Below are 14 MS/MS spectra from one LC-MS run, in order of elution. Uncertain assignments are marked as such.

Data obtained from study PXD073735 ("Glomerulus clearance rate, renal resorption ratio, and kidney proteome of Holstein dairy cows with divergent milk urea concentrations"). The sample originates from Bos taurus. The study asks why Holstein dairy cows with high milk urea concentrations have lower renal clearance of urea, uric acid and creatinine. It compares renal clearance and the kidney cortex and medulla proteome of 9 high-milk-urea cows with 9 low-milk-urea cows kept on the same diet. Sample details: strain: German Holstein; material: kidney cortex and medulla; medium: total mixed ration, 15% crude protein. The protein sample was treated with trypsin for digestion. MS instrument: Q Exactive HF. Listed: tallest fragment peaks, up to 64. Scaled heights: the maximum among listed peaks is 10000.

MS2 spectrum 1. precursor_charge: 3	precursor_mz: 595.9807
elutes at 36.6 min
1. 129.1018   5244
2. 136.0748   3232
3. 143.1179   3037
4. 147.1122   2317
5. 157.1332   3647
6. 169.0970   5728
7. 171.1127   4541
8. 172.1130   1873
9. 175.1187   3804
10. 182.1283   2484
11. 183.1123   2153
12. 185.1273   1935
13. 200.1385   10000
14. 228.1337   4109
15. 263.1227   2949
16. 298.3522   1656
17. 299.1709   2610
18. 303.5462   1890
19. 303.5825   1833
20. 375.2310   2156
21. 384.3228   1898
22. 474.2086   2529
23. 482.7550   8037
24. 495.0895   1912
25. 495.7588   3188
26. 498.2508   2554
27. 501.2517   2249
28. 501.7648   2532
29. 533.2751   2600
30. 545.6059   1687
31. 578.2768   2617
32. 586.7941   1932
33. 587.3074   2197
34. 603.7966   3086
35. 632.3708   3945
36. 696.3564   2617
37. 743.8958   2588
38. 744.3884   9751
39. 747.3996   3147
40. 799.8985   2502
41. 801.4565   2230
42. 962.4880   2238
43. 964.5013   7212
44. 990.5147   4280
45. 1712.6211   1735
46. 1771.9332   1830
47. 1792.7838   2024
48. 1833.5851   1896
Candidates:
* VAQPAITDN[Deamidated]KDGTVTVR (prob. 0.99)
Theoretical neutral mass: 1784.9268 Da | Precursor mass error: -3.7 ppm | Intensity explained: 32% | Bond coverage: 8 of 16 | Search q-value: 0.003 | Protein's organism: Bos taurus | Precursor neutral mass: 1784.920 Da
Ions assigned: 143.1179: a2, 171.1127: b2, 175.1187: y1, 299.1709: b3, 375.2310: y3, 495.7588: y9^2, 498.2508: int. PAITD, 603.7966: y11^2, 632.3708: y6, 744.3884: y14^2, 747.3996: y7, 799.8985: y15-17^2, 990.5147: y9

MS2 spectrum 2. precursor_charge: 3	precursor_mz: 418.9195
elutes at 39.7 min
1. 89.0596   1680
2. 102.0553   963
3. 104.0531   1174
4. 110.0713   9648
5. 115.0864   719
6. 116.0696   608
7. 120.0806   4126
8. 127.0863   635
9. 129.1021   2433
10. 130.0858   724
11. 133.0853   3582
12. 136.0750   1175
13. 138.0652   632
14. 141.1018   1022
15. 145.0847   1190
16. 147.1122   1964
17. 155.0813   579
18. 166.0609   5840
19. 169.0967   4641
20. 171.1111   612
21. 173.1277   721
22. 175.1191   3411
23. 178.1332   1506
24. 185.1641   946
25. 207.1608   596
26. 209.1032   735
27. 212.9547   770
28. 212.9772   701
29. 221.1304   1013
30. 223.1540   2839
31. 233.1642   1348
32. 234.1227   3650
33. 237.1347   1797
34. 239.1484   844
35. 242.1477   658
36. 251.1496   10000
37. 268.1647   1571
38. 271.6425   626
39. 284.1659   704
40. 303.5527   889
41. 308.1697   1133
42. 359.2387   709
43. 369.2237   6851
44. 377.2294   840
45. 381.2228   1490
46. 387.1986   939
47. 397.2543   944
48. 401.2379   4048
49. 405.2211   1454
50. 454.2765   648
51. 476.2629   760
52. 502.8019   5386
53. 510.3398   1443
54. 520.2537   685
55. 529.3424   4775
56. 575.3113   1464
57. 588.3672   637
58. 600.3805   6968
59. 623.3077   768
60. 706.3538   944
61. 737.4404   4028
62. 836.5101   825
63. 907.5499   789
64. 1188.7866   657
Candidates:
* LHPAVHAGILAR (prob. 0.99)
Theoretical neutral mass: 1253.7357 Da | Precursor mass error: +0.8 ppm | Intensity explained: 57% | Bond coverage: 9 of 11 | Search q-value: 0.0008 | Protein's organism: Bos taurus | Precursor neutral mass: 1253.737 Da
Ions assigned: 110.0713: imm H, 141.1018: int. PA-28, 169.0967: int. PA, 171.1111: int. AV, 175.1191: y1, 209.1032: int. HA, 223.1540: a2, 237.1347: int. VH, 242.1477: int. AGI, 251.1496: b2, 268.1647: int. PAV, 308.1697: int. AVH, 359.2387: y3, 369.2237: y7^2, 381.2228: y11^3, 405.2211: int. HPAV, 454.2765: y9^2, 476.2629: int. PAVHA, 502.8019: y10^2, 529.3424: y5, 600.3805: y6, 737.4404: y7, 836.5101: y8, 907.5499: y9

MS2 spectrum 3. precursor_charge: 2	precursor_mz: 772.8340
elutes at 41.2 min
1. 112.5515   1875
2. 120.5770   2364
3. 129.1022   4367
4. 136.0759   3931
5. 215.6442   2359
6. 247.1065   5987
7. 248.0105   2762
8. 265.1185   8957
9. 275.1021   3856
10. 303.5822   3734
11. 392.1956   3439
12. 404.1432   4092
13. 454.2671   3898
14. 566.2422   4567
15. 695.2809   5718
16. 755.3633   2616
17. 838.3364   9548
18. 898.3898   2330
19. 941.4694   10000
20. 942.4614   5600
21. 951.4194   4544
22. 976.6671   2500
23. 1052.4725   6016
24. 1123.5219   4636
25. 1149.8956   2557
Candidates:
* EYEATLE[Methyl]EC[Propionamide]C[Propionamide]AK (prob. 0.85)
Theoretical neutral mass: 1543.6534 Da | Precursor mass error: +0.0 ppm | Intensity explained: 57% | Bond coverage: 7 of 11 | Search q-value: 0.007 | Protein's organism: Bos taurus | Precursor neutral mass: 1543.653 Da
Ions assigned: 129.1022: y1-18, 136.0759: imm Y, 265.1185: a2, 275.1021: b2-18, 392.1956: y3, 404.1432: b3-18, 566.2422: y4, 695.2809: y5, 838.3364: y6, 951.4194: y7, 1052.4725: y8, 1123.5219: y9

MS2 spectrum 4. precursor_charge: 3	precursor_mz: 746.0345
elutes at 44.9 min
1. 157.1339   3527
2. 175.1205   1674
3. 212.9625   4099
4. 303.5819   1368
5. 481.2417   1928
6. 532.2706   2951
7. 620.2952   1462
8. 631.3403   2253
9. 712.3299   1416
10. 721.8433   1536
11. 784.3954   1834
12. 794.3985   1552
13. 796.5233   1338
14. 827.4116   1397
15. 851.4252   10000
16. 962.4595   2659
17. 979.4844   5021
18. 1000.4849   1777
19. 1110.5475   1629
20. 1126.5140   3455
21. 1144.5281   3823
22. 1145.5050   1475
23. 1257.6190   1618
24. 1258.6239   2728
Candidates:
* SSRPIQDSQ[Deamidated]GSLQGYVAEGGAK (prob. 0.85)
Theoretical neutral mass: 2235.0768 Da | Precursor mass error: +2.2 ppm | Intensity explained: 67% | Bond coverage: 8 of 21 | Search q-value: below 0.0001 | Protein's organism: Bos taurus | Precursor neutral mass: 2235.082 Da
Ions assigned: 481.2417: y10-18^2, 532.2706: y6, 620.2952: b12-18^2, 631.3403: y7, 721.8433: b14^2, 784.3954: b7, 794.3985: y8, 851.4252: y9, 962.4595: y10-17, 979.4844: y10, 1000.4849: b9, 1126.5140: b11-18, 1144.5281: b11, 1257.6190: b12

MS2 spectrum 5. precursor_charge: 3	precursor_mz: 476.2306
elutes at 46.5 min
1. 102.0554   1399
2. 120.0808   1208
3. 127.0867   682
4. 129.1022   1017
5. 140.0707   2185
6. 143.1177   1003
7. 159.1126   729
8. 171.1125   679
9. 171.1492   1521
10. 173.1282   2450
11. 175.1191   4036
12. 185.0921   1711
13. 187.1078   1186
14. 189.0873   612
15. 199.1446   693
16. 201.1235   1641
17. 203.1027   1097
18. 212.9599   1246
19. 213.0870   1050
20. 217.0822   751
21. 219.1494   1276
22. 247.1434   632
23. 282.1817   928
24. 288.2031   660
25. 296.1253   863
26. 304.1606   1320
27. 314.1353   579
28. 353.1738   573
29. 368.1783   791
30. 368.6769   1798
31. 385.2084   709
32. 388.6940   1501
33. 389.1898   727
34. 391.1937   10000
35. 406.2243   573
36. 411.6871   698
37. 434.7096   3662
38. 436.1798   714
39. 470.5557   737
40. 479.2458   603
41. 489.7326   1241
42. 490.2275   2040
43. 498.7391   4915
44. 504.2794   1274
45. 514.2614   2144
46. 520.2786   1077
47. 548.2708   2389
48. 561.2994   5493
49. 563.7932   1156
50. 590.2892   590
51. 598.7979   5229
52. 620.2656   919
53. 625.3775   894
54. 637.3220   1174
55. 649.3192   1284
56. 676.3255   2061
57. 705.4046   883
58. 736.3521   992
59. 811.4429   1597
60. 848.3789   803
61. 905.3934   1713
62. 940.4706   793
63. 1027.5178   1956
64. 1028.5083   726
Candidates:
* ETTVQGLDGLSER plus a sodium ion in place of a proton (+21.982 Da), site not determined (prob. 0.90)
Protein's organism: Bos taurus | Precursor neutral mass: 1425.670 Da
Ions assigned: 102.0554: a1, 143.1177: int. GL-28, 171.1125: int. GL, 173.1282: int. TV-28, 175.1191: y1, 189.0873: int. SE-28, 201.1235: int. TV, 203.1027: a2, 213.0870: b2-18, 217.0822: int. SE, 304.1606: y2, 314.1353: b3-18, 391.1937: y3, 434.7096: y8^2, 436.1798: int. QGLD[Cation:Na], 470.5557: p-17^3, 489.7326: y9-18^2, 490.2275: y9-17^2, 498.7391: y9^2, 504.2794: y4, 548.2708: y10^2, 561.2994: y5, 590.2892: y11-17^2, 598.7979: y11^2, 649.3192: y12^2, 848.3789: b8-18, 905.3934: b9-18

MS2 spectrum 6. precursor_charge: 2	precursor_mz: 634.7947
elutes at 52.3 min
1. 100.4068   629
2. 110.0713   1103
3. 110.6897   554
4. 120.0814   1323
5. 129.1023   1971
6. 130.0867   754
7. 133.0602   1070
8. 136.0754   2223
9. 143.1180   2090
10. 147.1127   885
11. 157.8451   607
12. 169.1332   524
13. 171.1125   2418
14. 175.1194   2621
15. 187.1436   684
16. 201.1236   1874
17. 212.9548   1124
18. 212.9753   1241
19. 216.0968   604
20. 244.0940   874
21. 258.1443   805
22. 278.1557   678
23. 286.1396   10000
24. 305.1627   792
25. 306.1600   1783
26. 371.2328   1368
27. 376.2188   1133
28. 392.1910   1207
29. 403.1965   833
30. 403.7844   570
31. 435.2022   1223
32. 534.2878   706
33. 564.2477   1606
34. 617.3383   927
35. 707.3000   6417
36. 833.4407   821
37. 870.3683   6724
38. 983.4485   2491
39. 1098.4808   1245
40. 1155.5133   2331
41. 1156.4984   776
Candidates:
* LGDLYE[Methyl]EEMR (prob. 0.85)
Theoretical neutral mass: 1267.5755 Da | Precursor mass error: -0.5 ppm | Intensity explained: 63% | Bond coverage: 9 of 9 | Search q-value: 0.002 | Protein's organism: Bos taurus | Precursor neutral mass: 1267.575 Da
Ions assigned: 136.0754: imm Y, 143.1180: a2, 171.1125: b2, 175.1194: y1, 258.1443: a3, 286.1396: b3, 306.1600: y2, 435.2022: y3, 564.2477: y4, 707.3000: y5, 870.3683: y6, 983.4485: y7, 1098.4808: y8, 1155.5133: y9

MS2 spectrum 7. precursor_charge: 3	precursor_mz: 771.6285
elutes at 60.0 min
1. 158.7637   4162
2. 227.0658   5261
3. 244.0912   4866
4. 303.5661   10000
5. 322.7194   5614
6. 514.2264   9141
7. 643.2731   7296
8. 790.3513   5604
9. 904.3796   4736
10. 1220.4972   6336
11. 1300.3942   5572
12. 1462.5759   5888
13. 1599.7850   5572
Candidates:
* DQN[Deamidated]GTWEMESNDNFEGYM[Oxidation]K picked at isotope +1 (prob. 0.85)
Theoretical neutral mass: 2310.8681 Da | Intensity explained: 61% | Bond coverage: 6 of 18 | Protein's organism: Bos taurus | Precursor neutral mass: 2311.864 Da (M+1 peak)
Ions assigned: 227.0658: b2-17, 244.0912: b2, 514.2264: y4, 643.2731: y5, 790.3513: y6, 904.3796: y7, 1220.4972: y10, 1462.5759: y12-18

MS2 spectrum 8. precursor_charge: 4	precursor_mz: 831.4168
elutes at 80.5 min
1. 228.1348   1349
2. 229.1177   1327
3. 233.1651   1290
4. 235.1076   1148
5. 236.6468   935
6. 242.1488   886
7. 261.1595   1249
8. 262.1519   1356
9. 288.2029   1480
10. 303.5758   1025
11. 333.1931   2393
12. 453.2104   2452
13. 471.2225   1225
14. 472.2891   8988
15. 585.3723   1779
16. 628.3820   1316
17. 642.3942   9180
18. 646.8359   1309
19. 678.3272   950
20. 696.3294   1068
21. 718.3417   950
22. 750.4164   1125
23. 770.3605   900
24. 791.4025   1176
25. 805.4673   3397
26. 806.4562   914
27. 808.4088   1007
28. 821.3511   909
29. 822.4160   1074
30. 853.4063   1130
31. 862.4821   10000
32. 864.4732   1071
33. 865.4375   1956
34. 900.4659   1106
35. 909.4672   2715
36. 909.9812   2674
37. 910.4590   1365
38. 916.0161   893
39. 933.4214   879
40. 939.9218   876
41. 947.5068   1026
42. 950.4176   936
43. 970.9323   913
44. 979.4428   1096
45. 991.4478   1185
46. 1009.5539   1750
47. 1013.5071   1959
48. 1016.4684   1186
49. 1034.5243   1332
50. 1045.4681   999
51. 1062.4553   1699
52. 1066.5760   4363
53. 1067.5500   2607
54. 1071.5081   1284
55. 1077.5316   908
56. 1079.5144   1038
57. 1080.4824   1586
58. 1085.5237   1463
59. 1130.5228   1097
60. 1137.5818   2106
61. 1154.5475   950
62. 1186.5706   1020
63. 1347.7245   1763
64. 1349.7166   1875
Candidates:
* LFSYM[Oxidation]YSTAPTPQPGTGGTPLAGFGYGLPISR picked at isotope +2 (prob. 0.90)
Theoretical neutral mass: 3319.6224 Da | Intensity explained: 54% | Bond coverage: 13 of 31 | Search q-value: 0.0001 | Protein's organism: Bos taurus | Precursor neutral mass: 3321.638 Da (M+2 peak)
Ions assigned: 228.1348: y4-17^2, 233.1651: a2, 235.1076: int. FS, 236.6468: y4^2, 242.1488: int. LAG, 261.1595: b2, 262.1519: y2, 471.2225: int. PGTGGT, 472.2891: y4, 585.3723: y5, 642.3942: y6, 805.4673: y7, 821.3511: b6, 862.4821: y8, 900.4659: y19-18^2, 909.4672: y19^2, 1009.5539: y9, 1013.5071: y21-17^2, 1016.4684: b9-64, 1062.4553: b9-18, 1066.5760: y10, 1080.4824: b9, 1347.7245: y13

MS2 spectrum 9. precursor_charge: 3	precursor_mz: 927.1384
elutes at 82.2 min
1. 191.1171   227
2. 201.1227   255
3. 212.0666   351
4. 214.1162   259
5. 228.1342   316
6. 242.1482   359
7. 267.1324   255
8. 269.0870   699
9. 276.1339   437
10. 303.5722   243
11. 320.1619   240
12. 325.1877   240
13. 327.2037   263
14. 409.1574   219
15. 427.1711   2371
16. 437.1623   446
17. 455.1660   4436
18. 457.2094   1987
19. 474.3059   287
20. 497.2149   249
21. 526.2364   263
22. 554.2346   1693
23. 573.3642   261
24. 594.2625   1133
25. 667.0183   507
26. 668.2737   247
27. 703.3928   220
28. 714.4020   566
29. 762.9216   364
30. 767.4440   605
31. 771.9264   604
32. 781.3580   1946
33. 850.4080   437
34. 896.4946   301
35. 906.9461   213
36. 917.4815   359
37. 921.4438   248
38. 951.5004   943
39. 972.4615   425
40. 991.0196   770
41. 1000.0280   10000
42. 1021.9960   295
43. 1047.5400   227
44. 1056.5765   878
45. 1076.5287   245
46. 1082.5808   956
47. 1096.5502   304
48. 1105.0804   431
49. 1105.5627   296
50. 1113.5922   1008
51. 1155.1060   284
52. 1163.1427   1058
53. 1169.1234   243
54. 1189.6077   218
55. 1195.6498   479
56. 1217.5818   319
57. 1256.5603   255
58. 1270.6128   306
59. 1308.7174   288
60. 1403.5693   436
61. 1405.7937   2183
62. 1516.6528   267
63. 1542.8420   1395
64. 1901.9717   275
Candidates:
* ND[Dehydrated]GWVNLPPFDHPLIWEGHVSLVR (prob. 0.85)
Theoretical neutral mass: 2778.4031 Da | Precursor mass error: -3.5 ppm | Intensity explained: 83% | Bond coverage: 16 of 23 | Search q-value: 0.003 | Protein's organism: Bos taurus | Precursor neutral mass: 2778.393 Da
Ions assigned: 201.1227: int. SL, 212.0666: b2, 214.1162: int. VN, 228.1342: int. NL, 269.0870: b3, 325.1877: int. NLP, 327.2037: int. VNL, 427.1711: a4, 437.1623: b4-18, 455.1660: b4, 457.2094: int. PPFD, 474.3059: y4, 497.2149: int. PFDH, 526.2364: a5, 554.2346: b5, 573.3642: y5, 594.2625: int. PPFDH, 668.2737: b6, 703.3928: y12^2, 762.9216: y13-18^2, 767.4440: y7, 771.9264: y13^2, 781.3580: b7, 896.4946: y8, 951.5004: y16^2, 991.0196: y17-18^2, 1000.0280: y17^2, 1056.5765: y18^2, 1082.5808: y9, 1105.0804: y19-17^2, 1113.5922: y19^2, 1163.1427: y20^2, 1195.6498: y10, 1308.7174: y11, 1405.7937: y12, 1542.8420: y13, 1901.9717: y16

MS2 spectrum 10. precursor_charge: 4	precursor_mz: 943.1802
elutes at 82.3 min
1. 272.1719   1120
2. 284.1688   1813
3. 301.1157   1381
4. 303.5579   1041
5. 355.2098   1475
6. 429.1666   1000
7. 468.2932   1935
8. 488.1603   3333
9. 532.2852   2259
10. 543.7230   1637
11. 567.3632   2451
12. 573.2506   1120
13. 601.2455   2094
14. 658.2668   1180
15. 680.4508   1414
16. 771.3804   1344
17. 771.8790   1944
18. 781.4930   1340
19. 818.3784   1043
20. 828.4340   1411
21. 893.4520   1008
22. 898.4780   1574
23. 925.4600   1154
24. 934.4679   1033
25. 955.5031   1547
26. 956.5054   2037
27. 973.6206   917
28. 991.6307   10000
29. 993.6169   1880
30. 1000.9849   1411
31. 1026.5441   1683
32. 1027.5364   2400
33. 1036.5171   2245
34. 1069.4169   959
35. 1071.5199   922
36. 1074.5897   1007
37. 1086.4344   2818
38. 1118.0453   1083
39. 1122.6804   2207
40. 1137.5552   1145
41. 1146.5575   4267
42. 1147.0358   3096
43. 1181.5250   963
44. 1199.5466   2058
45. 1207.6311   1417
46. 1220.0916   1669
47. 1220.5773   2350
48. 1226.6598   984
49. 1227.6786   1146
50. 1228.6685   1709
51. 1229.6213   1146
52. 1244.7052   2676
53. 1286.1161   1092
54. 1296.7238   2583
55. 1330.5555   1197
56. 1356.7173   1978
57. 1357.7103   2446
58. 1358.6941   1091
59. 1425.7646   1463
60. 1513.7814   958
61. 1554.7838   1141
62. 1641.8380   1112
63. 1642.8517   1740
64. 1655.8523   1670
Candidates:
* NEEDIGAGDQGLMFGYATDETEEC[Propionamide]MPLTIVLAHK picked at isotope +1 (prob. 0.99)
Theoretical neutral mass: 3767.7005 Da | Intensity explained: 52% | Bond coverage: 21 of 33 | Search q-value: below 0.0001 | Protein's organism: Bos taurus | Precursor neutral mass: 3768.692 Da (M+1 peak)
Ions assigned: 284.1688: y2, 301.1157: int. GDQ, 355.2098: y3, 468.2932: y4, 488.1603: b4, 567.3632: y5, 573.2506: a5, 601.2455: b5, 658.2668: b6, 680.4508: y6, 781.4930: y7, 828.4340: y14^2, 973.6206: y9-18, 991.6307: y9, 1000.9849: y17^2, 1036.5171: y18^2, 1069.4169: b11-17, 1086.4344: b11, 1118.0453: y19^2, 1122.6804: y10, 1137.5552: y20-18^2, 1146.5575: y20^2, 1181.5250: b12-18, 1220.0916: y21^2, 1296.7238: y11, 1330.5555: b13, 1425.7646: y12, 1554.7838: y13, 1655.8523: y14

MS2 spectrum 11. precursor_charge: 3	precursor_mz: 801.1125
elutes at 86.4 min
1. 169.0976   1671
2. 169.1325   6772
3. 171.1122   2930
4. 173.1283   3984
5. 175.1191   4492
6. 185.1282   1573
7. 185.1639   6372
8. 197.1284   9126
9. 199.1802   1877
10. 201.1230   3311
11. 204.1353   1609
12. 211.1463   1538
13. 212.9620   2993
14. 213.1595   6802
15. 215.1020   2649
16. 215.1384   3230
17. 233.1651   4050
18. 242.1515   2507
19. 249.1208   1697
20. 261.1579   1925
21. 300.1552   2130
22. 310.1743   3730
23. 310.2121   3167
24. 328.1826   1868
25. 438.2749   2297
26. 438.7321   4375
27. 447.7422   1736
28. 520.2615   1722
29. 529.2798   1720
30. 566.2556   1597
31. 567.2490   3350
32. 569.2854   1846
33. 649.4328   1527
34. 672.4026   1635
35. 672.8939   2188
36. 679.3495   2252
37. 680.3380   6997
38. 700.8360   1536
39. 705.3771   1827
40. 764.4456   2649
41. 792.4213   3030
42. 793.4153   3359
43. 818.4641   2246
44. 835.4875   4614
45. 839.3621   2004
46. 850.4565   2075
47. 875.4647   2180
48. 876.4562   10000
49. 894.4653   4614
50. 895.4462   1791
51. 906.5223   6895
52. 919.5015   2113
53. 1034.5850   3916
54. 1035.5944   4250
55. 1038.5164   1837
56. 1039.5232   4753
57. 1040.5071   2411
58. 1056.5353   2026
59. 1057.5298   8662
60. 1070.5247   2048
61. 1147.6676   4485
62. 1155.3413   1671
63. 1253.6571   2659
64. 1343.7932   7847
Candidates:
* HN[Deamidated]GTVGLLTYPVLQAADILLYK picked at isotope +1 (prob. 0.90)
Theoretical neutral mass: 2399.3100 Da | Intensity explained: 72% | Bond coverage: 12 of 21 | Protein's organism: Bos taurus | Precursor neutral mass: 2400.316 Da (M+1 peak)
Ions assigned: 169.1325: int. PV-28, 171.1122: int. GL, 173.1283: int. TV-28, 185.1639: int. VL-28, 197.1284: int. PV, 201.1230: int. TV, 213.1595: int. VL, 215.1384: int. LT, 242.1515: int. LQ, 300.1552: int. ADI, 310.1743: y2, 310.2121: int. PVL, 438.7321: b9-18^2, 447.7422: b9^2, 520.2615: b10-18^2, 529.2798: b10^2, 567.2490: b6, 569.2854: b11-17^2, 649.4328: y5, 672.4026: y12^2, 680.3380: b7, 764.4456: y6, 793.4153: b8, 818.4641: y7-17, 835.4875: y7, 876.4562: b17^2, 894.4653: b9, 906.5223: y8, 1034.5850: y9, 1035.5944: y9 13C, 1039.5232: b10-18, 1040.5071: b10-17, 1057.5298: b10, 1147.6676: y10, 1253.6571: b12, 1343.7932: y12

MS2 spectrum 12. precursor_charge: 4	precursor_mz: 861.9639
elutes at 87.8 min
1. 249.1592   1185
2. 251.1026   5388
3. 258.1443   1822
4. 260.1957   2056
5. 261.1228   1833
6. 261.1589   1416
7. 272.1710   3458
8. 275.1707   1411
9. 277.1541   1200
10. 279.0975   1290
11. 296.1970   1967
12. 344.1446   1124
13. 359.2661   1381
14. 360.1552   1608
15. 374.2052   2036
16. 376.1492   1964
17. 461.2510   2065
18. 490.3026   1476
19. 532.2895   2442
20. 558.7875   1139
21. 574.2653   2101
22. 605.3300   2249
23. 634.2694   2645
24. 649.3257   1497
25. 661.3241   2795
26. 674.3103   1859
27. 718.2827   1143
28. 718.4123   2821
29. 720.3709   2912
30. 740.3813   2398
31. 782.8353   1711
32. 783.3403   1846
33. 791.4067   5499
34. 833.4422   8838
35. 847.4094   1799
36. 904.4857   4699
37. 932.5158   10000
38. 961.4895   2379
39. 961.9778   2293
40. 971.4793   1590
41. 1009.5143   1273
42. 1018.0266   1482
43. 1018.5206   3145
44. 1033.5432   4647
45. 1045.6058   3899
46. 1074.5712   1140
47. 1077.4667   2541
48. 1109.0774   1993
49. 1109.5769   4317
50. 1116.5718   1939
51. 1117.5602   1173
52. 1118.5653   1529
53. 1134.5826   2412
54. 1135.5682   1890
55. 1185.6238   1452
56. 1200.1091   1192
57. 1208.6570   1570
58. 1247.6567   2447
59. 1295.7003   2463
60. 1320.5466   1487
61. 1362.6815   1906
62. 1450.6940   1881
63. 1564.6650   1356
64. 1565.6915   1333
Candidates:
* DRTYLAALETLDNGKPYIISYLVDLDMVLK picked at isotope +2 (prob. 0.65)
* DRTYLAALETLDN[Deamidated]GKPYIISYLVDLDMVLK picked at isotope +1 (prob. 0.30)
Either deamidation, or the instrument picked a heavier isotope.
Protein's organism: Bos taurus | Precursor neutral mass: 3443.826 Da (M+2 peak)
Ions assigned, taking the likeliest candidate: 249.1592: int. YL-28, 251.1026: int. SY, 260.1957: y2, 261.1228: int. PY, 277.1541: int. YL, 344.1446: int. DLD, 359.2661: y3, 360.1552: int. LDM, 374.2052: int. PYI, 490.3026: y4, 558.7875: b10-18^2, 605.3300: y5, 649.3257: b5, 718.4123: y6, 720.3709: b6, 791.4067: b7, 833.4422: y7, 904.4857: b8, 932.5158: y8, 961.4895: b17^2, 1009.5143: b18-17^2, 1018.0266: b18^2, 1018.5206: b18^2 13C, 1033.5432: b9, 1045.6058: y9, 1074.5712: b19^2, 1109.0774: b20-18^2, 1109.5769: b20-17^2, 1116.5718: b10-18, 1117.5602: b10-17, 1118.5653: b10-17 13C, 1134.5826: b10, 1208.6570: y10, 1247.6567: b11, 1295.7003: y11, 1362.6815: b12

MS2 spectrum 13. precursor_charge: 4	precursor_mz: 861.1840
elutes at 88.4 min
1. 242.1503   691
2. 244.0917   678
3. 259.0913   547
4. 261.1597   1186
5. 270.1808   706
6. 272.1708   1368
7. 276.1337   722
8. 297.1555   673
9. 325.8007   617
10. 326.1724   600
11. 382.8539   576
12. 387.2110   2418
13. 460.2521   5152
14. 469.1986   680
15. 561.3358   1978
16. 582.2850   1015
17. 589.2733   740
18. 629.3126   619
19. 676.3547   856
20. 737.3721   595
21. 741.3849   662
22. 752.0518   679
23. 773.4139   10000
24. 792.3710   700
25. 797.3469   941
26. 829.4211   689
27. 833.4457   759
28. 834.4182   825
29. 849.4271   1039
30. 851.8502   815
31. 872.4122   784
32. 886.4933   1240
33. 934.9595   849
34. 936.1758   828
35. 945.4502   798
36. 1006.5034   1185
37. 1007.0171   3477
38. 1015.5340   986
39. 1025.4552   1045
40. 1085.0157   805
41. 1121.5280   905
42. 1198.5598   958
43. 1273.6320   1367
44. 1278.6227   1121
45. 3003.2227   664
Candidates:
* GDPQAITPEPFHHTVLQWLEEELPDLSVSR picked at isotope +1 (prob. 0.90)
Theoretical neutral mass: 3439.7048 Da | Intensity explained: 46% | Bond coverage: 10 of 29 | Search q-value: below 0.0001 | Protein's organism: Bos taurus | Precursor neutral mass: 3440.707 Da (M+1 peak)
Ions assigned: 242.1503: int. LQ, 259.0913: int. EE, 272.1708: y5-18^2, 297.1555: int. PQA, 387.2110: y7^2, 469.1986: b5, 561.3358: y5, 582.2850: b6, 676.3547: y6, 773.4139: y7, 886.4933: y8, 934.9595: b17^2, 1006.5034: b10, 1015.5340: y9, 1273.6320: y11

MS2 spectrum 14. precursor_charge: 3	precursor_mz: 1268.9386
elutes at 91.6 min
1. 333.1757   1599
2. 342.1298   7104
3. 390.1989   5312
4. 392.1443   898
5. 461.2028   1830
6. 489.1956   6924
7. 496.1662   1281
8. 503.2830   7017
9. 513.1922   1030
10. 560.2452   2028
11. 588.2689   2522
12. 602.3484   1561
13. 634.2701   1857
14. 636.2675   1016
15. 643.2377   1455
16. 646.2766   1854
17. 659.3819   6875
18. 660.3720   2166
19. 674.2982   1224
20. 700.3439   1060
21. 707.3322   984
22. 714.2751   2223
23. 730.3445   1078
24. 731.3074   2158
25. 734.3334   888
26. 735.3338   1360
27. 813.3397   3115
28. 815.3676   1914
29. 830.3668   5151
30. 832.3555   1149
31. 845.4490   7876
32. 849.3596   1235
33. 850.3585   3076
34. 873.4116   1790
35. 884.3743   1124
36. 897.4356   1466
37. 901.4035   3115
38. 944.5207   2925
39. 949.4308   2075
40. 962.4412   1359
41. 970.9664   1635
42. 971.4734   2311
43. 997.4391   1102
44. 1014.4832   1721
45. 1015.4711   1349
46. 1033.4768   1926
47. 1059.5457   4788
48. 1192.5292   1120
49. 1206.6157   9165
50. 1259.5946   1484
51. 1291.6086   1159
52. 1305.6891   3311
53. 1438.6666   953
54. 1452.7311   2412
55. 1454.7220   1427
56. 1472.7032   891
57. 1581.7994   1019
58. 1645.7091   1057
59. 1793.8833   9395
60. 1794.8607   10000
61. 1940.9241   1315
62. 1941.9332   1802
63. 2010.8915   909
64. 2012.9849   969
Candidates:
* GNPDEFAVALDETLGDFAFPDEFVFDVWGVIGDAK picked at isotope +2 (prob. 0.99)
Theoretical neutral mass: 3801.7726 Da | Intensity explained: 70% | Bond coverage: 20 of 34 | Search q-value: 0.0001 | Protein's organism: Bos taurus | Precursor neutral mass: 3803.794 Da (M+2 peak)
Ions assigned: 333.1757: y3, 342.1298: int. PDE, 390.1989: y4, 392.1443: int. DEF, 489.1956: int. PDEF, 496.1662: b5-17, 503.2830: y5, 513.1922: b5, 588.2689: int. PDEFV, 602.3484: y6, 643.2377: b6-17, 659.3819: y7, 714.2751: b7-17, 731.3074: b7, 735.3338: int. PDEFVF, 813.3397: b8-17, 830.3668: b8, 845.4490: y8, 873.4116: a9, 884.3743: b9-17, 897.4356: y16^2, 901.4035: b9, 944.5207: y9, 970.9664: y17^2, 971.4734: y17^2 13C, 1014.4832: b10, 1059.5457: y10, 1206.6157: y11, 1305.6891: y12, 1452.7311: y13, 1472.7032: b14, 1581.7994: y14, 1793.8833: y16, 1940.9241: y17, 1941.9332: y17 13C